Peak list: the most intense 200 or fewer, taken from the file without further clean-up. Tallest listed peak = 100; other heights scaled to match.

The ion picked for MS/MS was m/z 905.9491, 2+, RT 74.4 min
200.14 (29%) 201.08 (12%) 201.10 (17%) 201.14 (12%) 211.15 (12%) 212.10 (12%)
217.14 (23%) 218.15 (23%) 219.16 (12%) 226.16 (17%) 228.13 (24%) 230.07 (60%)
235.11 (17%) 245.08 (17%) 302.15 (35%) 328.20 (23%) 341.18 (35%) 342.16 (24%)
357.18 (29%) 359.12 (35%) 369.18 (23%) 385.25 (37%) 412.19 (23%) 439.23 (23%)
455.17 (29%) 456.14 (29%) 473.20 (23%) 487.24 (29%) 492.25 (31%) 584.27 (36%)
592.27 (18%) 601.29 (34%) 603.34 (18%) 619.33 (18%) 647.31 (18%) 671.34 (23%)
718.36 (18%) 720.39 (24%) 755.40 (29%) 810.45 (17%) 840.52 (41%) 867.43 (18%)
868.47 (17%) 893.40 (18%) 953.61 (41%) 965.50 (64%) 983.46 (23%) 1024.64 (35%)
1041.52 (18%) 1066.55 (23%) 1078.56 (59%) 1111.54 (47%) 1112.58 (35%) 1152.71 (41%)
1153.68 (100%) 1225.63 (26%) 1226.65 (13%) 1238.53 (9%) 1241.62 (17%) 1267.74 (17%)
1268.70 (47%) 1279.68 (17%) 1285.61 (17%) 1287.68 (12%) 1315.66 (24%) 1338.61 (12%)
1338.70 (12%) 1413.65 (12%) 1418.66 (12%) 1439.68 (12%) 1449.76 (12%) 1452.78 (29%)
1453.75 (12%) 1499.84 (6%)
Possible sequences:
* NDENLFINMQNIFAK (99%)
Modified residues: none
Formula: C80H123N21O25S
Theoretical neutral mass: 1809.8720 Da
Mass error: +6.4 ppm
Bond coverage: 8 of 14
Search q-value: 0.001
Neutral mass: 1809.884 Da
Residues the ladder does not order: N1-D2, N8-M9, Q10-F13, A14-K15
Fragment annotation: 965.50: y8, 230.07: b2, 1078.56: y9, 359.12: b3, 456.14: b4-NH3, 1452.78: y12, 1225.63: y10, 720.39: y6, 218.15: y2, 718.36: y12-NH3^2, 1338.70: y11

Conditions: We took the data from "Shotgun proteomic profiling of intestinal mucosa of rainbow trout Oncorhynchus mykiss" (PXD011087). The sample originates from Oncorhynchus mykiss. Experimental condition: material: posterior intestinal mucosa; treatment: mock exposure (sterile tryptic soya broth); time: 3 days post exposure; extract: FASP tryptic digest. Proteolysis: trypsin. MS/MS acquired on TripleTOF 5600.